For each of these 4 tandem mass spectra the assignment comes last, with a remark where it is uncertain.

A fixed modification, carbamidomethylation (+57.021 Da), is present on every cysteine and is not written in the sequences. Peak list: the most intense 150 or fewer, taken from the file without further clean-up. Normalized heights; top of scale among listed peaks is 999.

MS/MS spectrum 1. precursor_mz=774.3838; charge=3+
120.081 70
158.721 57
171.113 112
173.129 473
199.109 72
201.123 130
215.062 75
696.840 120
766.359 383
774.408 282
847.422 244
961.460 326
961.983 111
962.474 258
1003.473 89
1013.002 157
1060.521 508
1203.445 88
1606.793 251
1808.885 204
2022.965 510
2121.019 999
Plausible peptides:
#1 SIANDTAVQTLFMNITAMHSR, probability 60%
#2 another sequence or form, probability 40%
Identified fragments: y9+ at 1060.521 | y19+ at 2121.019 | b2+ at 201.123 | a2+ at 173.129 | internal AV at 171.113 | imm(F) at 120.081

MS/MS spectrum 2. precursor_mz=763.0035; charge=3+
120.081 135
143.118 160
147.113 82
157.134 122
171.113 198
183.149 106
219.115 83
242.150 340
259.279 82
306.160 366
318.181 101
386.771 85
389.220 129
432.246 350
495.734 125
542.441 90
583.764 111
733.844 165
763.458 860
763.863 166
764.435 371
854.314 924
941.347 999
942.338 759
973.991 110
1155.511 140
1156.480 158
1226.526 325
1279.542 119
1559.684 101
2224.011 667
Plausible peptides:
#1 ALQTEEGNFAATLSGCESDMR, probability 60%
#2 another sequence or form, probability 40%
Identified fragments: y2+ at 306.160 | y7+ at 854.314 | y8+ at 941.347 | y11+ at 1226.526 | y12-H2O+ at 1279.542 | a2+ at 157.134 | internal FA at 219.115 | internal LQ at 242.150 | imm(F) at 120.081

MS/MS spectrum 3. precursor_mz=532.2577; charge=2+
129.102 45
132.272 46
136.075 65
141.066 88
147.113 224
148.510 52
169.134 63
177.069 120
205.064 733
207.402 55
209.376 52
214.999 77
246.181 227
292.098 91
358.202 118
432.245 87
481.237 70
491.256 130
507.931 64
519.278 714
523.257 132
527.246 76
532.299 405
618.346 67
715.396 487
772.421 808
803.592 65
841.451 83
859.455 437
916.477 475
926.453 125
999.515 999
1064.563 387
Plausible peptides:
#1 M(+15.99)GSGPVSGEVK, probability 99%
Theoretical neutral mass: 1062.5016 Da; Precursor error: -0.7 ppm; Source protein: Down syndrome cell adhesion molecule-like protein Dscam2 isoform X2 (LOC113497647, A0A7E5VXJ2); Location: 1097-1107; Stretches of unproven order: G8-E9
Identified fragments: y1+ at 147.113 | y2+ at 246.181 | y4+ at 432.245 | y5+ at 519.278 | y6+ at 618.346 | y7+ at 715.396 | y7++ at 358.202 | y8+ at 772.421 | y9+ at 859.455 | y10+ at 916.477 | b2+ at 205.064 | b3+ at 292.098 | y1-H2O+ at 129.102 | b2-CH4SO+ at 141.066 | b6-CH4SO+ at 481.237 | a2+ at 177.069 | prec-H2O++ at 523.257

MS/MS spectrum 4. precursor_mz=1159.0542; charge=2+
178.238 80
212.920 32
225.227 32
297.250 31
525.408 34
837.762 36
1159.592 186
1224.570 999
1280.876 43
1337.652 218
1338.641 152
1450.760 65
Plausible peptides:
#1 LAM(+15.99)QEFMILPTGAASFSEAMR, probability 30%
#2 LAMQEFM(+15.99)ILPTGAASFSEAMR, probability 30%
#3 another sequence or form, probability 40%
Identified fragments under the best match: y12+ at 1224.570 | y13+ at 1337.652 | y14+ at 1450.760

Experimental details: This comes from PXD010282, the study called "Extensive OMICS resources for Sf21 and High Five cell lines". Species in the dataset: Spodoptera frugiperda and Trichoplusia ni. Protein digestion was performed with trypsin. These are deconvoluted peaks, so an ion of higher charge, the precursor included, can appear at its 1+ m/z.